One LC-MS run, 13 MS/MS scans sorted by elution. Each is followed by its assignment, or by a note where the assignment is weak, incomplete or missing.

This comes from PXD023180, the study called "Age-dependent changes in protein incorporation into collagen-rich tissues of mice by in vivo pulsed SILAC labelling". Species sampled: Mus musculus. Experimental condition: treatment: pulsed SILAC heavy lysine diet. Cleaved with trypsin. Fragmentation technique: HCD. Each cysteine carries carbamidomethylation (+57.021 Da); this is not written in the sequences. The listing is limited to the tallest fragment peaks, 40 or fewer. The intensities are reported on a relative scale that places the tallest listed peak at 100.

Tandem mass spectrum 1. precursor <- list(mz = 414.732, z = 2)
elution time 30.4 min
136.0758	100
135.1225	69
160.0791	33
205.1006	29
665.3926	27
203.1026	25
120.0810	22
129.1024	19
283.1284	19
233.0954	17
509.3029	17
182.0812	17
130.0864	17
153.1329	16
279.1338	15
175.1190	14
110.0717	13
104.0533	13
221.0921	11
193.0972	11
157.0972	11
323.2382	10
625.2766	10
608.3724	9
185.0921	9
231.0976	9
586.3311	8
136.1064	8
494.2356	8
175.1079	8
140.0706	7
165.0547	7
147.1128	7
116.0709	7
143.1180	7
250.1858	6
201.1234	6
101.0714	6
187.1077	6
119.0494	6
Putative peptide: YGVGEGLK(+6) 99%
Source protein: Titin (Ttn, A2ASS6) | Neutral mass: 827.449 Da
Labelled peaks:
* 135.1225 = y1-H2O
* 136.0758 = Y immonium
* 136.1064 = y1-NH3
* 153.1329 = y1
* 193.0972 = a2
* 221.0921 = b2
* 323.2382 = y3
* 509.3029 = y5
* 608.3724 = y6
* 665.3926 = y7

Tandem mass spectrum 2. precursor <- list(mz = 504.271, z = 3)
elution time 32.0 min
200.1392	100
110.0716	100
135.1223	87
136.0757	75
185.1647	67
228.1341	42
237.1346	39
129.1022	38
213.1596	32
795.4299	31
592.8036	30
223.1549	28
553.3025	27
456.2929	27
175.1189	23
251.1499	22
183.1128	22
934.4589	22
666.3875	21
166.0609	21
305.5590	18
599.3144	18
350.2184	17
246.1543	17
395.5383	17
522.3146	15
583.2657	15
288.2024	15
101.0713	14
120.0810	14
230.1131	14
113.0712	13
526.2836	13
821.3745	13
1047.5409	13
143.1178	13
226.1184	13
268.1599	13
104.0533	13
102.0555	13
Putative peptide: NLVHIITHGEEK(+6)D 99%
Source protein: Myosin regulatory light chain 2, ventricular/cardiac muscle isoform (Myl2, P51667) | Neutral mass: 1509.791 Da
Labelled peaks:
* 102.0555 = E immonium
* 110.0716 = H immonium
* 200.1392 = a2
* 228.1341 = b2
* 268.1599 = y2
* 350.2184 = LVH internal
* 395.5383 = y10(3+)
* 583.2657 = y5
* 592.8036 = y10(2+)
* 821.3745 = y7
* 934.4589 = y8
* 1047.5409 = y9

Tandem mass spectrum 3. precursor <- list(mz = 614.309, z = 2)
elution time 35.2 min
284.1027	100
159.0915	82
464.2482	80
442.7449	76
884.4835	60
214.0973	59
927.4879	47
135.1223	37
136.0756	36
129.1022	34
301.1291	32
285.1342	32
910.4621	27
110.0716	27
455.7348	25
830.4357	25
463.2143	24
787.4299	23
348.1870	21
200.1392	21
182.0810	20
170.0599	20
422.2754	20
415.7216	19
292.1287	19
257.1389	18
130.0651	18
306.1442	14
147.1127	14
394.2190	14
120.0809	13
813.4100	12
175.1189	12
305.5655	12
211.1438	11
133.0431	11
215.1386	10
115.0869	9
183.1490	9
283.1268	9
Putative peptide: WNPPLR(cit)DGGSK 90%
Source protein: Titin (Ttn, A2ASS6) | Neutral mass: 1226.603 Da
Labelled peaks:
* 129.1022 = y1-H2O
* 147.1127 = y1
* 159.0915 = W immonium
* 183.1490 = PL-CO internal
* 211.1438 = PL internal
* 284.1027 = b2-NH3
* 301.1291 = b2
* 348.1870 = y4
* 415.7216 = y8(2+)
* 455.7348 = y9-NH3(2+)
* 463.2143 = y5
* 464.2482 = y9(2+)
* 813.4100 = y8-NH3
* 830.4357 = y8
* 910.4621 = y9-NH3
* 927.4879 = y9

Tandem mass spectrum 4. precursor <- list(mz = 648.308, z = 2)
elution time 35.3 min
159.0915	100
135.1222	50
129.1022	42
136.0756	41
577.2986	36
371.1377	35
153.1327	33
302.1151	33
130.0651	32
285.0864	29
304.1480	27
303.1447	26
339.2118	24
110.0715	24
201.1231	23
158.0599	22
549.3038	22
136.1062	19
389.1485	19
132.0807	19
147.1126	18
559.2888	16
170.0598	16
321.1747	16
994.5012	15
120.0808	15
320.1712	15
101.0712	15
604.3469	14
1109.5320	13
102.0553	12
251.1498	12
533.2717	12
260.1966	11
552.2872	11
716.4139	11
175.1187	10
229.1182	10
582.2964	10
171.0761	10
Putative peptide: WDYDK(+6)NEWK(+6) 99%
Source protein: Cytochrome c oxidase subunit 4 isoform 1, mitochondrial (Cox4i1, P19783) | Neutral mass: 1294.601 Da
Labelled peaks:
* 102.0553 = E immonium
* 135.1222 = y1-H2O
* 136.0756 = Y immonium
* 136.1062 = y1-NH3
* 153.1327 = y1
* 159.0915 = W immonium
* 302.1151 = b2
* 339.2118 = y2
* 582.2964 = y4
* 716.4139 = y5
* 994.5012 = y7
* 1109.5320 = y8

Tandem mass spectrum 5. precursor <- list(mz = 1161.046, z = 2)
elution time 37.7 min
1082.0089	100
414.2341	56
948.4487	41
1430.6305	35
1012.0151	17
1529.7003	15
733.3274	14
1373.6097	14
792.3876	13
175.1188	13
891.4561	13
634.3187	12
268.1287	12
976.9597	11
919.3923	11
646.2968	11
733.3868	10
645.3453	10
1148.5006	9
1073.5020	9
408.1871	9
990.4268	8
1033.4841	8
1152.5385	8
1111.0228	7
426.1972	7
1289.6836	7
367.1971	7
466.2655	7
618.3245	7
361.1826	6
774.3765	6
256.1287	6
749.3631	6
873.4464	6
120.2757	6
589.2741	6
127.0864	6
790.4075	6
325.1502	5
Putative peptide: TGPP(ox)GPP(ox)GVVGPQGTAGESGPMGER 70%
Neutral mass: 2320.077 Da
Labelled peaks:
* 175.1188 = y1
* 256.1287 = b3
* 268.1287 = GPP(ox) internal
* 325.1502 = GPP(ox)G internal
* 361.1826 = y3
* 367.1971 = PP(ox)GV internal
* 408.1871 = b5-H2O
* 426.1972 = b5
* 466.2655 = PP(ox)GVV internal
* 589.2741 = y5
* 646.2968 = y6
* 733.3274 = y7
* 774.3765 = b9-H2O
* 792.3876 = b9
* 873.4464 = b10-H2O
* 891.4561 = b10
* 919.3923 = y9
* 948.4487 = y20(2+)
* 976.9597 = y21(2+)
* 990.4268 = y10
* 1033.4841 = y22(2+)
* 1073.5020 = y23-NH3(2+)
* 1082.0089 = y23(2+)
* 1148.5006 = y12
* 1152.5385 = precursor-NH3(2+)
* 1373.6097 = y14
* 1430.6305 = y15
* 1529.7003 = y16

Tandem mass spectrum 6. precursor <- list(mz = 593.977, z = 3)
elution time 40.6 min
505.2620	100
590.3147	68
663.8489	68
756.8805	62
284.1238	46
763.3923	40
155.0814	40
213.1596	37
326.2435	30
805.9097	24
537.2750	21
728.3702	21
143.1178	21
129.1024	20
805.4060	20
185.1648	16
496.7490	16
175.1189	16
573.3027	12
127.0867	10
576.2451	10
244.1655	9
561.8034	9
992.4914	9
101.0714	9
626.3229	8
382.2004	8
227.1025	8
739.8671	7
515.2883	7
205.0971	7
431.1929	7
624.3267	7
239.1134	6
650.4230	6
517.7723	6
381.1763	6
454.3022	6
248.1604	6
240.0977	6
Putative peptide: GLPGEFGLP(ox)GPAGPRGER 30%
Neutral mass: 1778.909 Da
Labelled peaks:
* 127.0867 = PG-CO internal
* 143.1178 = a2
* 155.0814 = PG internal
* 175.1189 = y1
* 205.0971 = FG internal
* 284.1238 = PGE internal
* 431.1929 = PGEF internal
* 496.7490 = y10-NH3(2+)
* 505.2620 = y10(2+)
* 537.2750 = y16(3+)
* 561.8034 = y11(2+)
* 590.3147 = y12(2+)
* 663.8489 = y13(2+)
* 728.3702 = y14(2+)
* 756.8805 = y15(2+)
* 805.4060 = y16(2+)
* 805.9097 = y16(2+) 13C
* 992.4914 = y10-NH3

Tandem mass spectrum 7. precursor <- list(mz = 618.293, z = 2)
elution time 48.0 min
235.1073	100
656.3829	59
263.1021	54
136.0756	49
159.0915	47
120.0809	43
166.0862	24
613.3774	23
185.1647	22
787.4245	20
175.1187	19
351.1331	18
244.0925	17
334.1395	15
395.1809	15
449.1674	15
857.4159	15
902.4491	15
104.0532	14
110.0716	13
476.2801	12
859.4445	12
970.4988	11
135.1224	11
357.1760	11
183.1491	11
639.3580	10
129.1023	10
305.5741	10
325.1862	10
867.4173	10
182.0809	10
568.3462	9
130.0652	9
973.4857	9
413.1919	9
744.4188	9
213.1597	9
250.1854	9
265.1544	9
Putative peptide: DFADMPNLR(cit)R 90%
Source protein: Mimecan (Ogn, Q62000) | Neutral mass: 1234.571 Da
Labelled peaks:
* 104.0532 = M immonium
* 120.0809 = F immonium
* 175.1187 = y1
* 235.1073 = a2
* 263.1021 = b2
* 325.1862 = PNL internal
* 334.1395 = b3
* 449.1674 = b4
* 639.3580 = y5-NH3
* 656.3829 = y5
* 787.4245 = y6
* 902.4491 = y7
* 973.4857 = y8

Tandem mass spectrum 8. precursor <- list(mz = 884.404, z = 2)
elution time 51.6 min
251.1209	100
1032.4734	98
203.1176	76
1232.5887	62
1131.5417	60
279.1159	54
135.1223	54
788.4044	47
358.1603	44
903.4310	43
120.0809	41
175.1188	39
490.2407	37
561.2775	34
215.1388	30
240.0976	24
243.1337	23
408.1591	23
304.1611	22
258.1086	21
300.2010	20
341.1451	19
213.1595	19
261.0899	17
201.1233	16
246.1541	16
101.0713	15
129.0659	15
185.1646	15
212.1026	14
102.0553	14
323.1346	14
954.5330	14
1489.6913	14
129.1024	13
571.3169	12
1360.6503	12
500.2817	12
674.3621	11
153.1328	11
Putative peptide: FMEQTVEDNLAWER 99%
Source protein: Myomesin 2 (Myom2, Q14BI5) | Neutral mass: 1766.793 Da
Labelled peaks:
* 101.0713 = Q immonium
* 102.0553 = E immonium
* 120.0809 = F immonium
* 175.1188 = y1
* 201.1233 = TV internal
* 240.0976 = EQ-H2O internal
* 251.1209 = a2
* 258.1086 = EQ internal
* 261.0899 = ME internal
* 279.1159 = b2
* 304.1611 = y2
* 408.1591 = b3
* 490.2407 = y3
* 561.2775 = y4
* 674.3621 = y5
* 788.4044 = y6
* 903.4310 = y7
* 1032.4734 = y8
* 1131.5417 = y9
* 1232.5887 = y10
* 1360.6503 = y11
* 1489.6913 = y12

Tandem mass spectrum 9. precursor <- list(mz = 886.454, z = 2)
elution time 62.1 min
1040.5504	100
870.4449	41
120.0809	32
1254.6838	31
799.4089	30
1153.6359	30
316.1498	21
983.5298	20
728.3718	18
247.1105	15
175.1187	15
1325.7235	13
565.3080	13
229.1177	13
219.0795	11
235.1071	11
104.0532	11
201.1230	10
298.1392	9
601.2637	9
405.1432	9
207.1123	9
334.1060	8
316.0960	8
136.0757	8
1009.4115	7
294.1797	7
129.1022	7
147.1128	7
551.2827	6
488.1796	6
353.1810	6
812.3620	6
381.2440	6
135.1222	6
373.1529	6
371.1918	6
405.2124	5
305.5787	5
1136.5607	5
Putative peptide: LDSMATLGLAAYGYGIR 99%
Neutral mass: 1770.893 Da
Labelled peaks:
* 104.0532 = M immonium
* 136.0757 = Y immonium
* 175.1187 = y1
* 201.1230 = a2
* 207.1123 = AY-CO internal
* 219.0795 = SM internal
* 229.1177 = b2
* 235.1071 = AY internal
* 298.1392 = b3-H2O
* 316.0960 = DSM-H2O internal
* 316.1498 = b3
* 334.1060 = DSM internal
* 405.1432 = DSMA internal
* 565.3080 = y5
* 601.2637 = b6-H2O
* 728.3718 = y6
* 799.4089 = y7
* 870.4449 = y8
* 983.5298 = y9
* 1040.5504 = y10
* 1153.6359 = y11
* 1254.6838 = y12
* 1325.7235 = y13

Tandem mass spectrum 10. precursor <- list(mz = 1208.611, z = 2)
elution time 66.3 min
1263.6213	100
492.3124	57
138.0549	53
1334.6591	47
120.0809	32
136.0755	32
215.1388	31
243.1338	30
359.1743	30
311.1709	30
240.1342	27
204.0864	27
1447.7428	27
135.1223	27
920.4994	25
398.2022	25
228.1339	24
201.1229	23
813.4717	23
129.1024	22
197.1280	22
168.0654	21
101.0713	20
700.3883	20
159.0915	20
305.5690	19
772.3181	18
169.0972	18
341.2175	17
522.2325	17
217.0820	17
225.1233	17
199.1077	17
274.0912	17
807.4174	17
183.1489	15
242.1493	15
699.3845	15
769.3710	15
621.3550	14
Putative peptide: ELESPAAASLLAPMDLGEEPLEK(+6) 90%
Source protein: Ectonucleotide pyrophosphatase/phosphodiesterase family member 1 (Enpp1, P06802) | Neutral mass: 2415.207 Da
Labelled peaks:
* 135.1223 = y1-H2O
* 215.1388 = a2
* 225.1233 = b2-H2O
* 240.1342 = PAA internal
* 243.1338 = b2
* 311.1709 = PAAA internal
* 398.2022 = PAAAS internal
* 492.3124 = y4
* 621.3550 = y5
* 769.3710 = b8
* 807.4174 = y7
* 920.4994 = y8
* 1263.6213 = y11
* 1334.6591 = y12
* 1447.7428 = y13

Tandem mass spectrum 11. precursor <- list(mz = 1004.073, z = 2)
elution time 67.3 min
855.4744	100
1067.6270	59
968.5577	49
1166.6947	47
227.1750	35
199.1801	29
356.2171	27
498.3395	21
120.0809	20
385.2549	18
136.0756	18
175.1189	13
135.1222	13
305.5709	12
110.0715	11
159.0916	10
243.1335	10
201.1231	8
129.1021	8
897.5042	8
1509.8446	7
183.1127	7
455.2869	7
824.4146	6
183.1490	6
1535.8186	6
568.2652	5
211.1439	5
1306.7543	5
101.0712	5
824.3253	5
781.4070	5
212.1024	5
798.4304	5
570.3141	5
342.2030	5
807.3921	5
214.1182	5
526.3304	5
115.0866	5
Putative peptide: LLEVDNR(cit)VVLPMELPIR 90%
Neutral mass: 2006.131 Da
Labelled peaks:
* 175.1189 = y1
* 183.1490 = LP-CO internal
* 199.1801 = a2
* 211.1439 = LP internal
* 227.1750 = b2
* 243.1335 = LE internal
* 342.2030 = LEV internal
* 356.2171 = b3
* 385.2549 = y3
* 455.2869 = b4
* 498.3395 = y4
* 570.3141 = b5
* 824.4146 = b7-NH3
* 855.4744 = y7
* 968.5577 = y8
* 1067.6270 = y9
* 1166.6947 = y10
* 1306.7543 = y11-NH3
* 1535.8186 = y13-NH3

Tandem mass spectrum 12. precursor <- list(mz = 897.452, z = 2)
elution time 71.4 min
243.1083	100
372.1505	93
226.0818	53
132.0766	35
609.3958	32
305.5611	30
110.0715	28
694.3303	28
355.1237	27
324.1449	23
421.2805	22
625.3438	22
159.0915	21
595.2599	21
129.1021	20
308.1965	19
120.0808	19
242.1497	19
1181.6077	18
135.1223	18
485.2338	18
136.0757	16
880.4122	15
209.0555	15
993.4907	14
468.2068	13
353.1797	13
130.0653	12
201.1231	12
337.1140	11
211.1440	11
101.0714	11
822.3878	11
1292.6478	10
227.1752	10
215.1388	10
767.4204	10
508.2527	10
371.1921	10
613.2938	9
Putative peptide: NQELQWVEAAHWIGL 90%
Source protein: Band 3 anion transport protein (Slc4a1, P04919) | Neutral mass: 1792.889 Da
Labelled peaks:
* 101.0714 = Q immonium
* 110.0715 = H immonium
* 159.0915 = W immonium
* 226.0818 = b2-NH3
* 242.1497 = LQ internal
* 243.1083 = b2
* 324.1449 = HW internal
* 353.1797 = QEL-H2O internal
* 355.1237 = b3-NH3
* 371.1921 = QEL internal
* 372.1505 = b3
* 468.2068 = b4-NH3
* 485.2338 = b4
* 613.2938 = b5
* 625.3438 = y5
* 767.4204 = y7
* 1181.6077 = y10
* 1292.6478 = y11-NH3

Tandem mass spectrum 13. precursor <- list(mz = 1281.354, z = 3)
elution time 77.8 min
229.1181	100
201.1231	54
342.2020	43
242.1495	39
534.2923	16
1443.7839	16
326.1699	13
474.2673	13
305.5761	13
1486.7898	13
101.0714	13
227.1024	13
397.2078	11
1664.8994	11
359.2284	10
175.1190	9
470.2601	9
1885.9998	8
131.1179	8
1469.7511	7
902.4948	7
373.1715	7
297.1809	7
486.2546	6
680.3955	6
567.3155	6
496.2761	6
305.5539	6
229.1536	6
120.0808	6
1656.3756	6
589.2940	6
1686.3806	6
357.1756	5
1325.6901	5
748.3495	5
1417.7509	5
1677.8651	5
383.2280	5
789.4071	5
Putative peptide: DLLQPEVAVALLEAQAGTGHIIDPATSARLTVDEAVR at M+2 65%; or DLLQPEVAVALLEAQ(deam)AGTGHIIDPATSARLTVDEAVR at M+1 25%
The 1 Da shift has two readings: isotope or deamidation.
Source protein: Plectin (Plec, Q9QXS1) | Neutral mass: 3841.040 Da (M+2 peak)
Labelled peaks, assuming the first:
* 101.0714 = Q immonium
* 175.1190 = y1
* 201.1231 = a2
* 227.1024 = PE internal
* 229.1181 = b2
* 242.1495 = LQ internal
* 326.1699 = PEV internal
* 342.2020 = b3
* 357.1756 = PATS internal
* 397.2078 = PEVA internal
* 470.2601 = b4
* 474.2673 = y4
* 496.2761 = PEVAV internal
* 567.3155 = b5
* 589.2940 = y5
* 789.4071 = y7
* 902.4948 = y8